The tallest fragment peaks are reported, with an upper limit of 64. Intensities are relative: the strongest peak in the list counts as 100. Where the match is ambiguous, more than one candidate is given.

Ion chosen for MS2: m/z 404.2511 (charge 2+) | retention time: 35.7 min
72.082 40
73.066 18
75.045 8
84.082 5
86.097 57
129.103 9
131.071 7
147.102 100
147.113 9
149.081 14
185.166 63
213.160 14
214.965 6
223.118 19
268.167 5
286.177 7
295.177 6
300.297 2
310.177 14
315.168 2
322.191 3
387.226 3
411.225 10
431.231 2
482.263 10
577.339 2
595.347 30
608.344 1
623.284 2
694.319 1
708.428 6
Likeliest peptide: VILATYK - confident, 99%
Elemental formula: C39H66N8O10
Calculated mass: 806.4902 Da
Error: -3.1 ppm
Matched intensity: 59%
Backbone bonds with an ion: 6 of 6
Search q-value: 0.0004
Species: Plasmodium falciparum
Order taken from the database: none
Ions assigned: 185.166 a2, 86.097 imm. L/I, 72.082 imm. V, 595.347 y5, 213.160 b2, 310.177 y2, 411.225 y3, 482.263 y4, 147.113 y1, 129.103 y1-H2O, 286.177 internal LAT, 708.428 y6, 268.167 internal LAT-H2O, 84.082 imm. K-NH3, 577.339 y5-H2O

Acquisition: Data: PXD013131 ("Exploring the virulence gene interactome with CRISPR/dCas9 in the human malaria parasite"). Species sampled: Plasmodium falciparum 3D7. Peptides were produced with trypsin as the protease. Spectra from Q Exactive HF-X, fragmentation method HCD.